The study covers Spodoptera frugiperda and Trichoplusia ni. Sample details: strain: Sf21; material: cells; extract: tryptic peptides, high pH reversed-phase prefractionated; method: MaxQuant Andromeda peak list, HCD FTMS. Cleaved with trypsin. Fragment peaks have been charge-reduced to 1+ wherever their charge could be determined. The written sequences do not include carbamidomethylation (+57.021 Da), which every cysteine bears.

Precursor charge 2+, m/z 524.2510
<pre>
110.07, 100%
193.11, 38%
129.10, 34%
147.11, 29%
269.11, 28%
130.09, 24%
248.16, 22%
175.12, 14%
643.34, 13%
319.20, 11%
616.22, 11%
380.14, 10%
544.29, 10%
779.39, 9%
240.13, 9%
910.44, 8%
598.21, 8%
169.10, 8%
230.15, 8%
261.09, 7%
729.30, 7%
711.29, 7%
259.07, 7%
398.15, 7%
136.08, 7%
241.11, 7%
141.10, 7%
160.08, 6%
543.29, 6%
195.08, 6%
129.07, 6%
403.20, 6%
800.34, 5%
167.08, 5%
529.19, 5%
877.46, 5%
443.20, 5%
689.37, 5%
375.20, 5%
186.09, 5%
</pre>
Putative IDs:
1. HMEMSLATK | 99%
Mods: none
Chemical formula: C43H74N12O14S2
Precursor error: -1.4 ppm
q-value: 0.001
Species: Spodoptera frugiperda
Precursor neutral mass: 1046.487 Da
Peaks accounted for: y_1 at 147.11, y_2 at 248.16, y_3 at 319.20, y_7 at 779.39, y_8 at 910.44, b_2 at 269.11, b_3 at 398.15, b_4 at 529.19, b_5 at 616.22, b_6 at 729.30, b_7 at 800.34, y_1-H2O at 129.10, y_1-NH3 at 130.09, y_2-H2O at 230.15, b_3-H2O at 380.14, b_5-H2O at 598.21, b_6-H2O at 711.29, a_2 at 241.11, int ME at 261.09, int MSLA at 403.20, immonium H at 110.07